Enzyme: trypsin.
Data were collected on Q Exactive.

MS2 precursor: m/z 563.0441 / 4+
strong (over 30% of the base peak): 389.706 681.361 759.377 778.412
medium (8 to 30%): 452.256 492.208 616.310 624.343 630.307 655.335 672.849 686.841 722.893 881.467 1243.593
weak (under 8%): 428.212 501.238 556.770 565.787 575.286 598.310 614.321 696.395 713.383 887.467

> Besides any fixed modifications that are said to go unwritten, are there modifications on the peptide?
Yes. To report: oxidation on M4.

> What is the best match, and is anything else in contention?
KSEM[Oxidation]PAVKNEELVPGATFTGK (99%)

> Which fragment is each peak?
y(8)^2 389.706
y(4) 452.256
b(4) 492.208
b(10)-H2O^2 556.770
b(10)^2 565.787
int PGATFT 575.286
y(12)-NH3^2 616.310
y(6) 624.343
b(11)^2 630.307
y(13)-H2O^2 672.849
y(7) 681.361
b(12)^2 686.841
b(7) 759.377
y(8) 778.412
b(8) 887.467

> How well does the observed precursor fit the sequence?
+2.8 ppm, based on a calculated m/z of 563.0425.

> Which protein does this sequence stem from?
Polyprotein of EF-Ts, chloroplastic (PETs, Q9SZD6), residues 122 to 142 (shared; other genes: 1).